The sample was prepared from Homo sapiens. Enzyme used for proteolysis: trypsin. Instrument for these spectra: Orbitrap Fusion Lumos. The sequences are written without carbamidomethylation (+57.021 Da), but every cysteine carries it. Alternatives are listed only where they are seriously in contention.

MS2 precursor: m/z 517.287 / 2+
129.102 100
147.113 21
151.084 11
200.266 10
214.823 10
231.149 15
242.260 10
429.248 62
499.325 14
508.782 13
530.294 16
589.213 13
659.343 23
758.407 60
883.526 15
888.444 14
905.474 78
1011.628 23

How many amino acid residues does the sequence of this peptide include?
Residues: 9.

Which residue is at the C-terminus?
Residue: lysine (K).

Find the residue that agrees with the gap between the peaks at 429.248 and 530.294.
Measured gap 101.046 versus residue mass 101.048: a match to threonine (T).

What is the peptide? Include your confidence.
KFVETPGQK
How sure: very high

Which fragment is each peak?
[(129.10, "y1-H2O"), (147.11, "y1"), (429.25, "y4"), (508.78, "prec-NH3 2+"), (530.29, "y5"), (659.34, "y6"), (758.41, "y7"), (888.44, "y8-NH3"), (905.47, "y8")]

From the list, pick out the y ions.
y1, y4, y5, y6, y7 and y8.